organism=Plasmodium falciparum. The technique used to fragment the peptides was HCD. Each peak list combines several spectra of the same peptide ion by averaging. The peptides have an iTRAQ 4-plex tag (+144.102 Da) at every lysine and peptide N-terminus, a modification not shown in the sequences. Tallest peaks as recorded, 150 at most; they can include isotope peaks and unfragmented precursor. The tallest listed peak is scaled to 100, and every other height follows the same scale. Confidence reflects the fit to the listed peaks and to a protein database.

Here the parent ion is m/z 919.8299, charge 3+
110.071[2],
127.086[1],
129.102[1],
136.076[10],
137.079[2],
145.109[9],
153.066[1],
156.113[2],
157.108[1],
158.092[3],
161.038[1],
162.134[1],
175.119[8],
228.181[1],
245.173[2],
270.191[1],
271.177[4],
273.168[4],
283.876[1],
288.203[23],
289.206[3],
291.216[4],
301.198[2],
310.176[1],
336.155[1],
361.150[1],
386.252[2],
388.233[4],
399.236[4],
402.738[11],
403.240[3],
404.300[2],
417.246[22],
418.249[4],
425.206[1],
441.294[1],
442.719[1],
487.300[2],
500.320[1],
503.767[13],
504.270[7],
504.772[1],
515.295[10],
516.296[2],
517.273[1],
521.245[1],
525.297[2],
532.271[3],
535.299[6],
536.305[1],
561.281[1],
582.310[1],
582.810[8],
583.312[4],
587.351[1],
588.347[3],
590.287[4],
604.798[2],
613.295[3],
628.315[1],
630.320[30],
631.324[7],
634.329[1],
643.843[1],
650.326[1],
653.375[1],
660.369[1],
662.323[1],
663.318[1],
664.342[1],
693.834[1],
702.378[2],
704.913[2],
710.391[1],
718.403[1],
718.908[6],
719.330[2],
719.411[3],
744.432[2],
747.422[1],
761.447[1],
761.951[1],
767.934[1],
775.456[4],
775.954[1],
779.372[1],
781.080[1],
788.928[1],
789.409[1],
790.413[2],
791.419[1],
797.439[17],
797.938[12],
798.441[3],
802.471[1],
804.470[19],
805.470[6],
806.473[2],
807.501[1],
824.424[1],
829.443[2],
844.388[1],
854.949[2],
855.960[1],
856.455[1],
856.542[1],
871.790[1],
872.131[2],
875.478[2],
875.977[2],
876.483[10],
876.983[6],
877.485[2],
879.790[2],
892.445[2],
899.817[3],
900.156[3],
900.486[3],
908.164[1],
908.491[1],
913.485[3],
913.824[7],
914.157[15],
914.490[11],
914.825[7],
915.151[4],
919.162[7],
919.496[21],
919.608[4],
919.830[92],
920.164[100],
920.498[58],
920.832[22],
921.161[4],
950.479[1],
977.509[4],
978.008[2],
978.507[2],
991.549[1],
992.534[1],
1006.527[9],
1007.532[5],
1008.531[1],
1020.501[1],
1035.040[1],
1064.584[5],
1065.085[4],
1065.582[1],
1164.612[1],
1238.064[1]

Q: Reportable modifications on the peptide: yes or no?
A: No modification to report.

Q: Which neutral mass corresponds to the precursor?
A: The calculation (m/z − 1.00728) × 3 returns 2756.468 Da.

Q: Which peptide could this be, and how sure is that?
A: QLEDFKDKISDSDKDELR
Assignment confidence: near certain

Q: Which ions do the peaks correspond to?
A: 175.119 y1, 288.203 y2, 417.246 y3, 532.271 y4, 804.470 y5, 402.738 y5^2, 1006.527 y7, 503.767 y7^2, 561.281 y8^2, 604.798 y9^2, 797.439 y11^2, 854.949 y12^2, 1064.584 y14^2, 791.419 y16^3, 273.168 b1, 386.252 b2, 515.295 b3, 630.320 b4, 525.297 b6^2, 1164.612 b7, 582.810 b7^2, 718.908 b8^2, 775.456 b9^2, 876.483 b11^2, 977.509 b13^2, 157.108 y1-H2O, 158.092 y1-NH3, 270.191 y2-H2O, 271.177 y2-NH3, 399.236 y3-H2O, 788.928 y11-NH3^2, 613.295 b4-NH3, 710.391 b8-NH3^2, 245.173 a1, 487.300 a3, 913.824 prec-H2O^3, 914.157 prec-NH3^3, 919.830 prec^3, 388.233 int KD, 517.273 int KDE, 535.299 int DFK, 588.347 int DKIS, 590.287 int DSDK, 650.326 int DFKD, 664.342 int EDFK, 807.501 int FKDK, 145.109 intact tag, 289.206 y2 iso1, 403.240 y5^2 iso1, 418.249 y3 iso1, 504.270 y7^2 iso1, 504.772 y7^2 iso2, 516.296 b3 iso1, 536.305 int DFK iso1, 583.312 b7^2 iso1, 631.324 b4 iso1, 719.411 b8^2 iso1, 775.954 b9^2 iso1, 797.938 y11^2 iso1, 798.441 y11^2 iso2, 805.470 y5 iso1, 806.473 y5 iso2, 876.983 b11^2 iso1, 877.485 b11^2 iso2, 914.490 prec-NH3^3 iso1, 914.825 prec-NH3^3 iso2, 915.151 prec-NH3^3 iso3, 920.164 prec^3 iso1, 920.498 prec^3 iso2, 920.832 prec^3 iso3, 978.008 b13^2 iso1, 978.507 b13^2 iso2, 1007.532 y7 iso1, 1008.531 y7 iso2, 1065.085 y14^2 iso1, 1065.582 y14^2 iso2